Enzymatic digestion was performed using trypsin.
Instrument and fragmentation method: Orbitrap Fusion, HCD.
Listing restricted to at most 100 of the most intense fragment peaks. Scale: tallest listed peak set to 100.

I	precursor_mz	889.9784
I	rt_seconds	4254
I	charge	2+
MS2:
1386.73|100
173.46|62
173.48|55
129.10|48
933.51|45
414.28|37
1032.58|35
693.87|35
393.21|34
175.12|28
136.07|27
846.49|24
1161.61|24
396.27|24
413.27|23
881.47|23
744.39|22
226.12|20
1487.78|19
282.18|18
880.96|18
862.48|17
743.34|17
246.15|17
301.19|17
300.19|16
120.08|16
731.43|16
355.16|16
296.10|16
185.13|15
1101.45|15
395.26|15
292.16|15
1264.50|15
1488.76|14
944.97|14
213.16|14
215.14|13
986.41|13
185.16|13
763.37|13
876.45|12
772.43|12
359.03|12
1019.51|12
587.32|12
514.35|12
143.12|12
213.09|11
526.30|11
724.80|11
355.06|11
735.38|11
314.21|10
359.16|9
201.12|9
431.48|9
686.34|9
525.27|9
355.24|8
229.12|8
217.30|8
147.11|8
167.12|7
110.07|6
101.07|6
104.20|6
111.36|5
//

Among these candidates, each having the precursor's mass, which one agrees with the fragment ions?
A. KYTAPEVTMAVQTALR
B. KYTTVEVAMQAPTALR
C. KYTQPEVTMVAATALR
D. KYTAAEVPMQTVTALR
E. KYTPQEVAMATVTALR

The answer is E.

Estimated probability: 99%
Identified fragments:
  101.07 imm Q
  136.07 imm Y
  175.12 y1
  292.16 b2
  355.16 PQE internal
  393.21 b3
  525.27 PQEVA internal
  693.87 y13++
  731.43 y7
  735.38 y14-H2O++
  744.39 y14++
  862.48 y8
  880.96 precursor-H2O++
  881.47 precursor-NH3++
  933.51 y9
  1032.58 y10
  1161.61 y11
  1386.73 y13
  1487.78 y14